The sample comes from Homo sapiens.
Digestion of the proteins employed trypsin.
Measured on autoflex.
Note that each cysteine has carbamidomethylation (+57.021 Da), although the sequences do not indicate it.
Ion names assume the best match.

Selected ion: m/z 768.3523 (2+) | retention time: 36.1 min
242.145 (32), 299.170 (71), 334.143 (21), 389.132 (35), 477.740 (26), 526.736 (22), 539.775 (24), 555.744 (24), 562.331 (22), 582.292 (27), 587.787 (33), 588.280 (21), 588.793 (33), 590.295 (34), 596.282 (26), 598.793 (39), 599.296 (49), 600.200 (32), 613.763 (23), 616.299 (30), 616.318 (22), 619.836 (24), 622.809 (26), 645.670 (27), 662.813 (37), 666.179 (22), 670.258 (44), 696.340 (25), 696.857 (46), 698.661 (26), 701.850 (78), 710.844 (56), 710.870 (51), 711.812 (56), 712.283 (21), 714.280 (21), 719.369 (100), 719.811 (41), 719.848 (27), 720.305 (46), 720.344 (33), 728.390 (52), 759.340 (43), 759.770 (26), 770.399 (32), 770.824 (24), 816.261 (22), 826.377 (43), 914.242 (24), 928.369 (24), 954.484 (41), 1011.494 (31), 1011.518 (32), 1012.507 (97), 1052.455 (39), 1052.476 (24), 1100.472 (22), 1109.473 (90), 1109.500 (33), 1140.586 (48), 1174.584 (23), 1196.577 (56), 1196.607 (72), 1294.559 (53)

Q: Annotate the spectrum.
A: 600.200 = y4, 826.377 = y6 +LI, 1052.476 = y8 +PE, 526.736 = y8++, 1109.500 = y9 +G, 1294.559 = y12 +GGA, 711.812 = y13++ +Q, 242.145 = b2 +LQ, 299.170 = b3 +G, 728.390 = y6-H3PO4, 954.484 = y8-H3PO4, 477.740 = y8-H3PO4++, 1011.518 = y9-H3PO4, 1196.577 = y12-H3PO4, 598.793 = y12-H3PO4++, 719.369 = prec-H3PO4++, 759.340 = prec-H2O++, 599.296 = y12-H3PO4++ isotope

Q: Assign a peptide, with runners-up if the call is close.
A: LQGGAGPELIS(ph)EER [99%]

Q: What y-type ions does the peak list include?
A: y4, y6, y8, y9, y12 and y13.

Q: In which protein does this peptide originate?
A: Melanophilin (MLPH, Q9BV36), residues 145 to 158.